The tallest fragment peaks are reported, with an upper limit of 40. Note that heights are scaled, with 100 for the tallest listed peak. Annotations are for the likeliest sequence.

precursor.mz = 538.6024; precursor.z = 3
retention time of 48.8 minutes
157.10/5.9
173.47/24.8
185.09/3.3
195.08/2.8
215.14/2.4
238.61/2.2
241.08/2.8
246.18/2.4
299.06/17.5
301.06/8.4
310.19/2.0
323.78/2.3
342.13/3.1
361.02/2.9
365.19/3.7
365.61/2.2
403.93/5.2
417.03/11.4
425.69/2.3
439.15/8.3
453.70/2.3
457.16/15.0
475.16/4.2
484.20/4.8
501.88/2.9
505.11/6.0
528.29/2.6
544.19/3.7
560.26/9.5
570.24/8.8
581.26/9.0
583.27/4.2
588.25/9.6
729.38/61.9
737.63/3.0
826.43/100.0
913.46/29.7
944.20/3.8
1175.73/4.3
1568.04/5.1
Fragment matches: y2 +VK = 246.18, y6 = 729.38, y6 2+ = 365.19, y7 +P = 826.43, y8 +S = 913.46, b4 = 475.16, b5 +L = 588.25, b2-H2O = 241.08, b3-H2O = 342.13, b4-H2O = 457.16, b5-H2O = 570.24, a5 = 560.26, int SP-CO = 157.10, int SP = 185.09, int PQEE = 484.20, int PPQEE = 581.26, int PQEEV = 583.27
What it could be:
#1 EETDLISPPQEEVK, probability 90%
Formula: C69H112N16O28
Explained intensity: 68%
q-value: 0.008
Protein: Trans-Golgi network integral membrane protein 2 (TGOLN2, O43493)
Protein positions: 300-313
Species: Homo sapiens
Precursor neutral mass: 1612.785 Da

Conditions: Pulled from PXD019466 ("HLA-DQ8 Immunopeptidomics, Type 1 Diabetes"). Sample origin: Homo sapiens. Sample details: material: B lymphoblastoid cells (EBV-transformed), HLA-DQ8 immunopurified peptides; extract: anti-HLA-DQ immunoaffinity, acid elution. There was no protease digestion in this experiment. Recorded on Orbitrap Fusion.